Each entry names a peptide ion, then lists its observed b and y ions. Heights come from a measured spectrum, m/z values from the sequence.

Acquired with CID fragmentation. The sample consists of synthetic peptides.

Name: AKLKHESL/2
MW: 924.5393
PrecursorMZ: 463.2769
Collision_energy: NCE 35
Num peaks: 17
200.139 27 b2
219.134 16 y2
221.163 1 b4++
243.121 1 y4++
313.223 14 b3
348.177 3 y3
354.214 22 b6++
363.711 8 y6++
397.730 100 b7++
427.758 24 y7++
441.318 40 b4
485.235 50 y4
578.377 8 b5
613.330 39 y5
707.420 26 b6
726.414 92 y6
794.452 4 b7

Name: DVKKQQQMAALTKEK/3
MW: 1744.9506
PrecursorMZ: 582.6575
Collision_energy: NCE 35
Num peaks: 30
215.103 9 b2
276.155 9 y2
343.198 6 b3
364.208 3 b6++
380.732 6 y7++
404.250 9 y3
428.238 6 b7++
446.252 6 y8++
471.293 9 b4
493.758 11 b8++
505.298 43 y4
510.281 9 y9++
529.277 26 b9++
564.795 49 b10++
574.311 29 y10++
599.351 6 b5
618.382 29 y5
621.337 14 b11++
638.340 14 y11++
671.861 20 b12++
689.419 60 y6
702.387 69 y12++
727.410 17 b6
735.909 29 b13++
760.456 80 y7
766.435 100 y13++
800.430 46 b14++
855.468 6 b7
891.497 26 y8
1019.555 6 y9

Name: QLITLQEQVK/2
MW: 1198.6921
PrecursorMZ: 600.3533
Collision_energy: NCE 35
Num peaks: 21
242.150 16 b2
246.181 6 y2
316.174 2 y5++
355.234 22 b3
372.716 6 y6++
374.240 17 y3
423.240 12 y7++
456.282 5 b4
479.782 18 y8++
503.282 43 y4
536.324 7 y9++
569.366 10 b5
631.341 88 y5
697.424 3 b6
744.425 44 y6
826.467 4 b7
845.473 100 y7
954.525 3 b8
958.557 46 y8
1053.594 10 b9
1071.641 1 y9

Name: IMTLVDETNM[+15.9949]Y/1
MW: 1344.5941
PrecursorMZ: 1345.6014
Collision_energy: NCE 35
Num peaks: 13
443.159 5 y3
459.264 2 b4
544.207 9 y4
558.332 7 b5
673.359 12 b6
788.277 29 y6
802.401 18 b7
887.345 14 y7
903.449 15 b8
1000.429 16 y8
1017.492 23 b9
1101.477 21 y9
1164.527 100 b10

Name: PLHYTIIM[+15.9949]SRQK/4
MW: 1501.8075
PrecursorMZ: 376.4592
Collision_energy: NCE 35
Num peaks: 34
138.089 3 y2++
147.113 19 y1
173.440 1 y4+++
174.605 8 b3++
216.140 2 y3++
256.137 5 b4++
259.656 3 y4++
275.171 2 y2
297.841 78 y7+++
306.661 33 b5++
331.523 1 y8+++
333.174 9 y5++
348.203 49 b3
363.203 20 b6++
385.878 7 y9+++
389.716 42 y6++
410.222 8 b10+++
419.745 7 b7++
431.272 15 y3
446.258 100 y7++
452.908 24 b11+++
469.259 51 y11+++
493.262 5 b8++
496.781 64 y8++
511.266 3 b4
518.305 5 y4
536.778 13 b9++
578.313 19 y9++
612.314 10 b5
614.829 1 b10++
646.843 2 y10++
665.340 3 y5
725.398 6 b6
778.424 2 y6

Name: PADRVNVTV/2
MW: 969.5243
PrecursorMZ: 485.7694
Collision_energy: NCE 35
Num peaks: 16
169.097 2 b2
219.134 22 y2
220.616 2 b4++
284.124 3 b3
318.202 2 y3
327.172 12 b6++
376.706 35 b7++
427.230 100 b8++
440.225 3 b4
539.294 6 b5
653.337 12 b6
687.415 3 y6
752.405 49 b7
802.442 5 y7
853.453 8 b8
873.479 3 y8

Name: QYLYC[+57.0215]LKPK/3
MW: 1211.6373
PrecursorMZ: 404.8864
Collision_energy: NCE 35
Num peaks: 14
147.113 4 y1
243.176 4 y4++
244.166 25 y2
292.129 4 b2
323.191 43 y5++
372.261 20 y3
404.723 2 y6++
405.213 2 b3
461.265 100 y7++
485.345 59 y4
533.773 57 b8++
542.797 4 y8++
568.277 8 b4
645.375 20 y5

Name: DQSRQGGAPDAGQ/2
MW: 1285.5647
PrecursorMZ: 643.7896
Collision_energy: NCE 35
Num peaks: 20
204.098 3 y2
244.093 1 b2
275.135 3 y3
487.215 83 y5
506.726 1 b10++
522.247 4 y11++
542.244 8 b11++
558.252 6 y6
570.755 9 b12++
586.276 3 y12++
615.273 11 y7
672.295 10 y8
729.327 6 b7
800.353 100 y9
897.417 1 b9
956.454 2 y10
1012.444 8 b10
1043.486 7 y11
1083.481 13 b11
1140.503 8 b12

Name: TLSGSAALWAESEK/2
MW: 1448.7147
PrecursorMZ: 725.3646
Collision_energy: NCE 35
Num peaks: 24
215.139 3 b2
276.155 2 y2
302.171 4 b3
359.193 2 b4
363.187 22 y3
446.225 4 b5
492.230 31 y4
517.262 8 b6
563.267 52 y5
588.299 11 b7
618.299 45 y12++
701.383 23 b8
749.346 82 y6
862.430 52 y7
887.462 13 b9
933.468 57 y8
958.499 16 b10
1004.505 31 y9
1087.542 18 b11
1091.537 12 y10
1148.558 16 y11
1174.574 5 b12
1235.590 100 y12
1303.616 2 b13

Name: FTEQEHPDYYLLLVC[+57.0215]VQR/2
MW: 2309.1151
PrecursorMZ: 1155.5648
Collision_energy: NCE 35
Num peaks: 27
402.246 1 y3
506.225 2 b4
562.277 14 y4
635.267 4 b5
661.345 11 y5
772.326 31 b6
774.429 17 y6
838.435 6 y13++
869.379 1 b7
887.513 10 y7
966.985 6 y15++
984.406 11 b8
1000.597 10 y8
1031.507 6 y16++
1082.031 3 y17++
1147.469 4 b9
1163.661 7 y9
1310.532 6 b10
1326.724 18 y10
1423.616 7 b11
1441.751 5 y11
1536.701 9 b12
1538.804 100 y12
1649.785 7 b13
1675.862 11 y13
1748.853 10 b14
1804.905 3 y14

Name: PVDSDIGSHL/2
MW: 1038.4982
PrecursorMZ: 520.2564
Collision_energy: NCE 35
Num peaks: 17
197.128 19 b2
269.161 6 y2
312.155 13 b3
356.193 4 y3
399.187 5 b4
413.214 18 y4
454.709 40 b9++
514.214 18 b5
526.298 14 y5
627.298 6 b6
641.325 7 y6
684.320 1 b7
728.357 14 y7
771.352 3 b8
843.384 100 y8
908.411 3 b9
942.453 11 y9

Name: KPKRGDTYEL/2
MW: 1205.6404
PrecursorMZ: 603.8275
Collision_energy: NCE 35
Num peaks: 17
226.155 4 b2
261.145 3 y2
392.227 4 b7++
424.208 1 y3
473.759 26 b8++
491.254 3 y8++
510.351 3 b4
525.255 5 y4
538.280 100 b9++
539.780 28 y9++
682.399 17 b6
783.447 1 b7
853.405 3 y7
946.510 6 b8
981.500 9 y8
1075.553 1 b9
1078.553 15 y9